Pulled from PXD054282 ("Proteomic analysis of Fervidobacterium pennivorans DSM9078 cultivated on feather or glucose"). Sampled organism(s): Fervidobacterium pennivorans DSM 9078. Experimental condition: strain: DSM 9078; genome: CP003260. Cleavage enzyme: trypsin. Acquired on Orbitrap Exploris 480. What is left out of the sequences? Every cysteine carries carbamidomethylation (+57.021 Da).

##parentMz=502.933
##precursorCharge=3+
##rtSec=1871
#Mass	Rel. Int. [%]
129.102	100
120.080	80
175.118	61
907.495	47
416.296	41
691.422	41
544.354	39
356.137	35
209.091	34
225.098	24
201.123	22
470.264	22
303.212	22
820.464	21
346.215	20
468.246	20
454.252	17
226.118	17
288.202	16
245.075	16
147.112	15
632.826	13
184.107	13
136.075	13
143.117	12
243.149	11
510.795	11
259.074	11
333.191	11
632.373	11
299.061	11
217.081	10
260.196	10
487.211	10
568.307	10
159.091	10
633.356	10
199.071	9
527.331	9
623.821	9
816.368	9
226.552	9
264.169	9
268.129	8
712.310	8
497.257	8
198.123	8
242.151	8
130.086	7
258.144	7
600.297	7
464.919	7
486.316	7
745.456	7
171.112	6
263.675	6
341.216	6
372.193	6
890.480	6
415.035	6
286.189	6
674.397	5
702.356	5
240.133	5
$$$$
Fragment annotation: 120.080 (immonium F), 175.118 (y1), 907.495 (y7), 416.296 (y3), 691.422 (y5), 544.354 (y4), 201.123 (internal-IS), 303.212 (y2), 820.464 (y6), 346.215 (y5^2), 454.252 (y7^2), 226.118 (b2-NH3), 245.075 (internal-ED), 632.826 (y10^2), 510.795 (y8^2), 217.081 (internal-SE), 487.211 (b4), 568.307 (y9^2), 199.071 (internal-SE-H2O), 527.331 (y4-NH3), 623.821 (y10-H2O^2), 816.368 (b7), 264.169 (y4-NH3^2), 497.257 (p-NH3^3), 242.151 (internal-QI), 258.144 (internal-KE), 600.297 (b5), 464.919 (y11^3), 286.189 (y2-NH3), 674.397 (y5-NH3), 240.133 (internal-KE-H2O)
Match: NKEDISEFQIKR (confidence 98%)
PTMs: none | Formula: C65H107N19O22 | Explained intensity: 55% | Bonds covered: 11 of 11 | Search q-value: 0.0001 | Measured neutral mass: 1505.777 Da | Order taken from the database: none